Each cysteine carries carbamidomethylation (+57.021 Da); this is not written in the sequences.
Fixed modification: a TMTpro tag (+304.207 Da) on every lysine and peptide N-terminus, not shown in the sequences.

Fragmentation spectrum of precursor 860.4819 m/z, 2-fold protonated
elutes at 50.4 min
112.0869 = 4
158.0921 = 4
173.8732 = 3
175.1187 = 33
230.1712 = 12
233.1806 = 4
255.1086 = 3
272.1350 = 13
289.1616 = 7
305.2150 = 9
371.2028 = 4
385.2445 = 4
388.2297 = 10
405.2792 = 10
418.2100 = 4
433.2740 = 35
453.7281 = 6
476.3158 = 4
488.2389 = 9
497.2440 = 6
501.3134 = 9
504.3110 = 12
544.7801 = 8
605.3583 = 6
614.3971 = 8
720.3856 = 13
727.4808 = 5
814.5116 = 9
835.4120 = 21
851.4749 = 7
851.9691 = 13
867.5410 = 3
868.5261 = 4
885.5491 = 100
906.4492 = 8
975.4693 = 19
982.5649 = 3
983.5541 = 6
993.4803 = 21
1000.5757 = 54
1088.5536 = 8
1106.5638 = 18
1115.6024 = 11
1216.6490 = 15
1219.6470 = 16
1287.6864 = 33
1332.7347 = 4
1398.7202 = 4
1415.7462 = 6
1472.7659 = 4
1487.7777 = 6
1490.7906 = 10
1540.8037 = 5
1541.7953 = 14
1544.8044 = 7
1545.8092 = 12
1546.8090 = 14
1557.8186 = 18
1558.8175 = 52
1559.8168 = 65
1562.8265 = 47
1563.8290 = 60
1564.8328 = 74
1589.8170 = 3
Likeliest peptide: QATDDASLLIVNR - near certain
Chemical formula: C67[13C]7H127N19[15N]2O25
Calculated monoisotopic mass: 1718.9488 Da
Precursor error: +0.3 ppm
Protein: E3 ubiquitin-protein ligase BRE1A (RNF20, Q5VTR2)
Protein positions: 83-95
Neutral mass: 1718.949 Da
Annotated peaks: 112.0869 is Imm-R-NH3, 158.0921 is y1-NH3, 175.1187 is y1, 272.1350 is y2-NH3, 289.1616 is y2, 305.2150 is whole tag, 371.2028 is y3-NH3, 385.2445 is int ASLL, 388.2297 is y3, 405.2792 is a1, 433.2740 is b1, 476.3158 is a2, 501.3134 is y4, 504.3110 is b2, 605.3583 is b3, 614.3971 is y5, 720.3856 is b4, 727.4808 is y6, 814.5116 is y7, 835.4120 is b5, 851.4749 is prec-H2O 2+, 851.9691 is prec-NH3 2+, 867.5410 is y8-H2O, 868.5261 is y8-NH3, 885.5491 is y8, 906.4492 is b6, 975.4693 is b7-H2O, 982.5649 is y9-H2O, 983.5541 is y9-NH3, 993.4803 is b7, 1000.5757 is y9, 1088.5536 is b8-H2O, 1106.5638 is b8, 1115.6024 is y10, 1216.6490 is y11, 1219.6470 is b9, 1287.6864 is y12, 1332.7347 is b10

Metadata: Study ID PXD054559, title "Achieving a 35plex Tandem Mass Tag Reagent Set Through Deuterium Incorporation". Species sampled: Homo sapiens. The protease here was trypsin. Ions fragmented via HCD.